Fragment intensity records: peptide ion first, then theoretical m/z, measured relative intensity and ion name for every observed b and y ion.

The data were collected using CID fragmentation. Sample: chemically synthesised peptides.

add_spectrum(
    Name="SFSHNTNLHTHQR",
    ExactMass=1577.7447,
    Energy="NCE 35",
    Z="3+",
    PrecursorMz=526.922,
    peakList=[(175.119, 5, "y1"), (220.622, 2, "y3²⁺"), (235.108, 16, "b2"), (271.146, 3, "y4²⁺"), (303.178, 10, "y2"), (322.140, 5, "b3"), (339.675, 23, "y5²⁺"), (394.670, 3, "b7²⁺"), (396.217, 7, "y6²⁺"), (440.236, 34, "y3"), (451.212, 7, "b8²⁺"), (453.239, 5, "y7²⁺"), (459.199, 13, "b4"), (503.762, 25, "y8²⁺"), (519.741, 23, "b9²⁺"), (541.284, 48, "y4"), (560.784, 43, "y9²⁺"), (570.265, 15, "b10²⁺"), (573.242, 8, "b5"), (629.313, 61, "y10²⁺"), (638.794, 13, "b11²⁺"), (672.829, 100, "y11²⁺"), (678.343, 16, "y5"), (702.824, 15, "b12²⁺"), (788.332, 5, "b7"), (791.427, 2, "y6"), (901.416, 13, "b8")]
)

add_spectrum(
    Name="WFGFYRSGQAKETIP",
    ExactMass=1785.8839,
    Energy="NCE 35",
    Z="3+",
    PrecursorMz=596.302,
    peakList=[(334.155, 6, "b2"), (472.724, 3, "b7²⁺"), (501.235, 1, "b8²⁺"), (538.245, 7, "b4"), (543.799, 2, "y10²⁺"), (565.264, 3, "b9²⁺"), (587.340, 11, "y5"), (625.330, 5, "y11²⁺"), (698.865, 4, "y12²⁺"), (727.375, 56, "y13²⁺"), (729.352, 1, "b12²⁺"), (779.875, 4, "b13²⁺"), (800.910, 8, "y14²⁺"), (836.418, 100, "b14²⁺"), (930.489, 1, "y9")]
)

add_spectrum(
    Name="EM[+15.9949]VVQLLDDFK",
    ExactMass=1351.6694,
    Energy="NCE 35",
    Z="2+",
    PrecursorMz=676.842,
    peakList=[(277.085, 6, "b2"), (294.181, 13, "y2"), (376.154, 5, "b3"), (409.208, 12, "y3"), (439.735, 1, "y7²⁺"), (475.222, 6, "b4"), (489.269, 1, "y8²⁺"), (524.235, 70, "y4"), (538.803, 4, "y9²⁺"), (603.281, 3, "b5"), (612.321, 1, "y10²⁺"), (637.319, 64, "y5"), (716.365, 5, "b6"), (750.403, 72, "y6"), (829.449, 9, "b7"), (878.462, 100, "y7"), (944.476, 3, "b8"), (977.530, 40, "y8"), (1059.503, 6, "b9"), (1076.599, 23, "y9"), (1206.571, 3, "b10")]
)

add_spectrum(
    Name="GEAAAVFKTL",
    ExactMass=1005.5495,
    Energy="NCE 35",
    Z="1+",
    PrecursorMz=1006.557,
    peakList=[(361.245, 8, "y3"), (400.183, 7, "b5"), (499.251, 27, "b6"), (508.313, 18, "y4"), (607.381, 7, "y5"), (646.320, 33, "b7"), (678.419, 5, "y6"), (749.456, 3, "y7"), (774.414, 13, "b8"), (820.493, 13, "y8"), (875.462, 100, "b9")]
)

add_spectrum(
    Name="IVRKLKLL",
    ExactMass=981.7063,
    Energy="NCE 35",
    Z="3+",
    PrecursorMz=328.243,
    peakList=[(132.102, 3, "y1"), (185.134, 5, "b3²⁺"), (213.160, 2, "b2"), (245.186, 2, "y2"), (249.182, 1, "b4²⁺"), (305.724, 2, "b5²⁺"), (307.734, 2, "y5²⁺"), (369.771, 16, "b6²⁺"), (373.281, 2, "y3"), (385.784, 16, "y6²⁺"), (426.313, 19, "b7²⁺"), (435.318, 100, "y7²⁺"), (486.365, 2, "y4"), (497.356, 2, "b4")]
)

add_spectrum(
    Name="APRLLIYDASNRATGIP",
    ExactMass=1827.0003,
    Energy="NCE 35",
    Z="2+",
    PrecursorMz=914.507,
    peakList=[(325.198, 2, "b3"), (438.282, 1, "b4"), (551.366, 2, "b5"), (614.362, 2, "y6"), (664.450, 5, "b6"), (685.881, 8, "b12²⁺"), (721.399, 1, "b13²⁺"), (728.405, 3, "y7"), (800.434, 2, "b15²⁺"), (815.437, 6, "y8"), (827.514, 6, "b7"), (830.462, 29, "y15²⁺"), (856.976, 3, "b16²⁺"), (878.989, 24, "y16²⁺"), (886.474, 86, "y9"), (942.541, 100, "b8"), (1001.501, 7, "y10"), (1013.578, 3, "b9"), (1100.610, 2, "b10"), (1164.564, 11, "y11"), (1214.653, 3, "b11"), (1277.648, 8, "y12"), (1390.733, 5, "y13"), (1503.817, 8, "y14")]
)

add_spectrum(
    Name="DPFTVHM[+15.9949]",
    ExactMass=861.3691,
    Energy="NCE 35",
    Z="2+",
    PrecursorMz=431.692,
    peakList=[(166.053, 17, "y1"), (213.087, 30, "b2"), (303.112, 29, "y2"), (325.652, 77, "y5²⁺"), (349.169, 3, "b6²⁺"), (360.155, 47, "b3"), (374.178, 64, "y6²⁺"), (402.181, 59, "y3"), (461.203, 25, "b4"), (503.228, 100, "y4"), (560.271, 4, "b5"), (650.297, 88, "y5"), (697.330, 18, "b6")]
)

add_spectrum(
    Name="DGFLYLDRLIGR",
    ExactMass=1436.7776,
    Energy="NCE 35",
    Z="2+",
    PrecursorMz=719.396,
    peakList=[(320.124, 3, "b3"), (433.208, 1, "b4"), (458.309, 5, "y4"), (503.296, 1, "y8²⁺"), (559.838, 1, "y9²⁺"), (596.271, 2, "b5"), (614.410, 10, "y5"), (633.372, 2, "y10²⁺"), (661.883, 100, "y11²⁺"), (709.356, 2, "b6"), (824.383, 2, "b7"), (980.484, 1, "b8"), (1206.652, 2, "b10"), (1263.673, 2, "b11")]
)

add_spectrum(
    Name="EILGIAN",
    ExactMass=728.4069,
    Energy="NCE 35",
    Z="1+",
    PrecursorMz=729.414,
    peakList=[(243.134, 1, "b2"), (356.218, 4, "b3"), (374.203, 9, "y4"), (413.239, 22, "b4"), (487.287, 29, "y5"), (526.324, 62, "b5"), (597.361, 100, "b6"), (600.372, 1, "y6")]
)

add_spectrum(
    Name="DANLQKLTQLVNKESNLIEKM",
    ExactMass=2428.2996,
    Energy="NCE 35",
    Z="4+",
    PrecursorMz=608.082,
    peakList=[(187.071, 2, "b2"), (260.644, 2, "y4²⁺"), (278.153, 3, "y2"), (301.114, 5, "b3"), (317.186, 2, "y5²⁺"), (374.207, 2, "y6²⁺"), (392.222, 1, "b7²⁺"), (407.196, 11, "y3"), (414.198, 6, "b4"), (435.567, 1, "y11³⁺"), (442.745, 7, "b8²⁺"), (473.262, 8, "y12³⁺"), (482.244, 1, "y8²⁺"), (489.616, 5, "b13³⁺"), (506.775, 11, "b9²⁺"), (515.948, 7, "y13³⁺"), (520.280, 37, "y4"), (532.630, 9, "b14³⁺"), (542.257, 7, "b5"), (546.292, 6, "y9²⁺"), (549.631, 18, "y14³⁺"), (561.641, 23, "b15³⁺"), (563.317, 25, "b10²⁺"), (587.326, 3, "y15³⁺"), (599.655, 4, "b16³⁺"), (612.851, 3, "b11²⁺"), (630.024, 13, "y16³⁺"), (633.364, 6, "y5"), (637.350, 29, "b17³⁺"), (652.848, 35, "y11²⁺"), (669.872, 3, "b12²⁺"), (670.352, 4, "b6"), (672.710, 13, "y17³⁺"), (675.044, 16, "b18³⁺"), (709.390, 38, "y12²⁺"), (710.405, 20, "y18³⁺"), (718.058, 6, "b19³⁺"), (733.920, 3, "b13²⁺"), (747.407, 3, "y6"), (748.419, 100, "y19³⁺"), (760.757, 11, "b20³⁺"), (772.098, 2, "y20³⁺"), (773.419, 31, "y13²⁺"), (783.436, 6, "b7"), (798.441, 15, "b14²⁺"), (823.943, 6, "y14²⁺"), (834.439, 3, "y7"), (841.957, 4, "b15²⁺"), (880.485, 1, "y15²⁺"), (884.484, 5, "b8"), (898.979, 51, "b16²⁺"), (955.521, 21, "b17²⁺"), (963.482, 2, "y8"), (1012.063, 2, "b18²⁺"), (1012.542, 8, "b9"), (1065.104, 3, "y18²⁺"), (1076.584, 9, "b19²⁺")]
)

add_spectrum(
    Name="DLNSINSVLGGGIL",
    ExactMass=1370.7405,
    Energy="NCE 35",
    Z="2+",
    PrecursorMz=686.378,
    peakList=[(229.118, 4, "b2"), (245.186, 4, "y2"), (302.207, 3, "y3"), (343.161, 7, "b3"), (359.229, 4, "y4"), (416.250, 36, "y5"), (430.193, 8, "b4"), (529.334, 71, "y6"), (543.277, 45, "b5"), (628.403, 25, "y7"), (657.320, 44, "b6"), (715.435, 41, "y8"), (744.352, 12, "b7"), (829.478, 100, "y9"), (843.421, 38, "b8"), (942.562, 8, "y10"), (956.505, 57, "b9"), (1013.526, 11, "b10"), (1029.594, 15, "y11"), (1070.548, 8, "b11"), (1127.569, 32, "b12"), (1143.637, 3, "y12"), (1240.653, 11, "b13")]
)

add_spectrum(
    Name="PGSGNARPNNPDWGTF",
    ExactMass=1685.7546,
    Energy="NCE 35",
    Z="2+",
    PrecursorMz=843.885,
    peakList=[(267.134, 3, "y2"), (413.178, 3, "b5"), (483.231, 4, "b10²⁺"), (484.215, 3, "b6"), (510.235, 26, "y4"), (589.271, 34, "b12²⁺"), (602.281, 2, "y10²⁺"), (625.262, 4, "y5"), (637.799, 2, "y11²⁺"), (640.316, 37, "b7"), (682.311, 51, "b13²⁺"), (694.821, 1, "y12²⁺"), (710.821, 32, "b14²⁺"), (722.314, 47, "y6"), (723.331, 24, "y13²⁺"), (737.369, 3, "b8"), (761.345, 100, "b15²⁺"), (766.847, 5, "y14²⁺"), (795.358, 17, "y15²⁺"), (836.357, 14, "y7"), (851.412, 8, "b9"), (950.400, 3, "y8"), (965.455, 64, "b10"), (1047.453, 28, "y9"), (1062.508, 4, "b11"), (1177.534, 73, "b12"), (1203.554, 8, "y10"), (1274.591, 6, "y11"), (1363.614, 6, "b13"), (1388.634, 2, "y12"), (1420.635, 2, "b14"), (1445.656, 2, "y13")]
)